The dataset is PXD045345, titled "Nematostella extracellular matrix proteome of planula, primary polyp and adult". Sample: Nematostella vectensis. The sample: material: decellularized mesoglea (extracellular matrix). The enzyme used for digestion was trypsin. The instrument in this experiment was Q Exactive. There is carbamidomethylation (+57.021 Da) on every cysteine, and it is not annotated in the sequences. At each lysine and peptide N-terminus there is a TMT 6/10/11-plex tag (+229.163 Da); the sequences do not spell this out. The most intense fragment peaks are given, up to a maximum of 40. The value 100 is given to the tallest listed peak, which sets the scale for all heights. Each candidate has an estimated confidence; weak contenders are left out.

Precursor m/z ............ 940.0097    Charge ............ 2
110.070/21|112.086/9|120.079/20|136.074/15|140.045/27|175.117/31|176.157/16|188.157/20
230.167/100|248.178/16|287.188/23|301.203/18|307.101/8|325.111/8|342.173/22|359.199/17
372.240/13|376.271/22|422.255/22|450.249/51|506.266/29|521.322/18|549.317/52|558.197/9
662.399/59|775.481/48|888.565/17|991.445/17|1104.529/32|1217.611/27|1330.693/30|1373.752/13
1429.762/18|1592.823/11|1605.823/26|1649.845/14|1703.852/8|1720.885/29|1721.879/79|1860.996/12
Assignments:
| m/z | ion |
|---|---|
| 175.117 | y1 +R |
| 359.199 | y3 +PS |
| 506.266 | y4 +F |
| 991.445 | y8 |
| 1104.529 | y9 +I |
| 1217.611 | y10 +I |
| 1330.693 | y11 +L |
| 1429.762 | y12 +V |
| 1592.823 | y13 +Y |
| 287.188 | b1 +G |
| 450.249 | b2 +Y |
| 549.317 | b3 +V |
| 662.399 | b4 +L |
| 775.481 | b5 +I |
| 888.565 | b6 +I |
| 1373.752 | b10 |
| 342.173 | y3-NH3 |
| 422.255 | a2 |
| 521.322 | a3 |
| 112.086 | imm. R-NH3 |
| 120.079 | imm. F |
| 136.074 | imm. Y |
| 230.167 | intact tag |
Sequence: GYVLIINNQEFPSR, probability 99%
Error: -8.2 ppm
Explained intensity: 66%
Backbone bonds with an ion: 9 of 13
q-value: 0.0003
From protein: Uncharacterized protein (NEMVEDRAFT_v1g100451, A7S119)
Taxon: Nematostella vectensis
Neutral mass: 1878.005 Da